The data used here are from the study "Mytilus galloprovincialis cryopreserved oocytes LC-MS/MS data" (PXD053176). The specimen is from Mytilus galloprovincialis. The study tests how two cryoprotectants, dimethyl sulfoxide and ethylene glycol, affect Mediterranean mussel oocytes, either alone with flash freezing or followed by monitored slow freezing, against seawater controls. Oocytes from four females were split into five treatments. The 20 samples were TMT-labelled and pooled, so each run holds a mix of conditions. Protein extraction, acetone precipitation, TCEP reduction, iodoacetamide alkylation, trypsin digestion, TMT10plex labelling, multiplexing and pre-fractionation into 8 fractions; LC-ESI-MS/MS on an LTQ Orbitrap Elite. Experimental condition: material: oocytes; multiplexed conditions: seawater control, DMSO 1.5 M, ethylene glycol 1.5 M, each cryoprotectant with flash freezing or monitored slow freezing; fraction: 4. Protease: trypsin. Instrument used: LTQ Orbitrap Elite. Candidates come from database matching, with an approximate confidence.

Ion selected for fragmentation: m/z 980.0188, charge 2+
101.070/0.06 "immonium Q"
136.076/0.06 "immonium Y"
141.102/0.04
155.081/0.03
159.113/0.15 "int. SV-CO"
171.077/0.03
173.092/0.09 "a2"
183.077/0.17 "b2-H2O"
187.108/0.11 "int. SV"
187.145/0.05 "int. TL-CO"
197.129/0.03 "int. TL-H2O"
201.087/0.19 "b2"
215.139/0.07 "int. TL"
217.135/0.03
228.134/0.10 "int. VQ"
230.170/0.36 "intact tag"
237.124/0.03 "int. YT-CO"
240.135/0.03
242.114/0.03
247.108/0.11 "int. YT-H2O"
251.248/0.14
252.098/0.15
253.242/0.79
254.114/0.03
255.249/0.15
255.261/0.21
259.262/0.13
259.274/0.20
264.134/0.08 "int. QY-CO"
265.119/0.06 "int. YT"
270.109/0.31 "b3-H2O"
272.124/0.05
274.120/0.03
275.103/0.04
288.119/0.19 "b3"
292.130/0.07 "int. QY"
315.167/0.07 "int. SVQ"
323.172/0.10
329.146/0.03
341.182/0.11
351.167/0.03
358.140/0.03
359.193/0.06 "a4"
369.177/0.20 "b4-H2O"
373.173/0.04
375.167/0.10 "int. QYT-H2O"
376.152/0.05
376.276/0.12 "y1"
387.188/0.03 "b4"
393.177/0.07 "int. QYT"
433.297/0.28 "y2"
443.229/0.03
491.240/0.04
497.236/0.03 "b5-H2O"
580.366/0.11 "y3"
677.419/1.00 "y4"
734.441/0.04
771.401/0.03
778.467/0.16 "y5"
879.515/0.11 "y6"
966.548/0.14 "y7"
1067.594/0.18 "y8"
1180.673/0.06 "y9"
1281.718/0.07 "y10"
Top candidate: EASVQYTLTSTTPFGK[TMT6plex] (99%)
Modifications: a TMT 6/10/11-plex tag on K16 | Molecular formula: C85[13C]4H140N19[15N]O29 | Calculated monoisotopic mass: 1958.0200 Da | Mass error: +1.6 ppm | Matched intensity: 66% | Residues whose order the peaks leave open: E1-A2, Q5-Y6